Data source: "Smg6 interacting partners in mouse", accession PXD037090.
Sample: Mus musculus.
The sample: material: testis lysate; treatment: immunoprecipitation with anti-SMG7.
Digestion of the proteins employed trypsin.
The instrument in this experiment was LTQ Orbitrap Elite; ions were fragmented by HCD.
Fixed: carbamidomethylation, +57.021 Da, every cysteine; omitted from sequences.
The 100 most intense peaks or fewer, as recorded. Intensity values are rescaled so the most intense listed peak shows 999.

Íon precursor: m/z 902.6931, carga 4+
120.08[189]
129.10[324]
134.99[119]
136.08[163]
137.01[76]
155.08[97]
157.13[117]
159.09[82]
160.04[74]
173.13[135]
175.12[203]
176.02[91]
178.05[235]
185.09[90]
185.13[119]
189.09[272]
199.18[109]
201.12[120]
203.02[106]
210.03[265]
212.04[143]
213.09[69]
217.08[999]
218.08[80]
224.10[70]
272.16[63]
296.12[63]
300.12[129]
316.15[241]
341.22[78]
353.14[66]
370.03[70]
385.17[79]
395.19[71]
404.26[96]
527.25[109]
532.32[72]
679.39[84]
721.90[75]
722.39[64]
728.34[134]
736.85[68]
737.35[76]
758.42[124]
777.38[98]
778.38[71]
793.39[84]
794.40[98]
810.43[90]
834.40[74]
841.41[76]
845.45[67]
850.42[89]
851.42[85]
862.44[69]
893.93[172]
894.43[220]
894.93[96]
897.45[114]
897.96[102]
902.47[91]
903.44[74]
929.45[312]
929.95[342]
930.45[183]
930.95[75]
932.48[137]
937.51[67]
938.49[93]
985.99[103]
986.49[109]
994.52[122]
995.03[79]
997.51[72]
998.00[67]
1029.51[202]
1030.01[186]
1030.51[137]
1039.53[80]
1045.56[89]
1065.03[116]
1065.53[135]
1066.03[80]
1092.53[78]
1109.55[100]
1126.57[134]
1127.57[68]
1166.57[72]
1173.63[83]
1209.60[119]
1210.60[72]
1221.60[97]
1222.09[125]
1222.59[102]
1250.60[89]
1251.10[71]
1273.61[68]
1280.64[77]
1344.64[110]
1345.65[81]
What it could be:
  SEVPDSLNGPLGPSEASIASNLQAM(ox)STQMFQTKR | 0.99
Formula: C151H247N43O55S2; Calculated mass: 3606.7294 Da; Precursor error: +3.8 ppm; Intensity explained: 65%; Cleavages seen: 23 of 33; Source protein: Nonsense-mediated mRNA decay factor SMG5 (Smg5, Q6ZPY2); Residues: 547-580; Protein's organism: Mus musculus; Precursor neutral mass: 3606.743 Da; Order taken from the database: S1-E2, P4-L7, N8-L11, P13-E15, T32-K33
Peak labels:
217.08,b2
929.95,y16^2+ isotope
929.45,y16^2+
189.09,a2
316.15,b3
894.43,y15^2+ isotope
175.12,y1
1029.51,y18^2+
120.08,imm. F
1030.01,y18^2+ isotope
930.45,y16^2+ 2nd isotope
893.93,y15^2+
1030.51,y18^2+ 2nd isotope
173.13,int SL-CO
1065.53,y19^2+ isotope
728.34,b7
1126.57,y9
300.12,int PDS
201.12,int SL
185.13,int IA
1209.60,y10-CH4SO
157.13,int IA-CO
1065.03,y19^2+
897.45,y16-CH4SO^2+
1344.64,y11
986.49,y17^2+ isotope
527.25,int PDSLN
985.99,y17^2+
897.96,y16-CH4SO^2+ isotope
1109.55,b11
1221.60,y22^2+
155.08,int GP
404.26,y3
894.93,y15^2+ 2nd isotope
938.49,y7
810.43,y6
185.09,int PS
850.42,y14^2+
679.39,y5
793.39,y13^2+
1345.65,y11 isotope
1039.53,y8
218.08,b2 isotope
1066.03,y19^2+ 2nd isotope
1092.53,b11-NH3
1280.64,y11-CH4SO
737.35,y12^2+ isotope
841.41,y14-H2O^2+
930.95,y16^2+ 3rd isotope
1166.57,b12
532.32,y4
1210.60,y10-CH4SO isotope
997.51,y18-CH4SO^2+
395.19,b4-H2O
213.09,int PD
1273.61,y10
736.85,y12^2+
1127.57,y9 isotope
998.00,y18-CH4SO^2+ isotope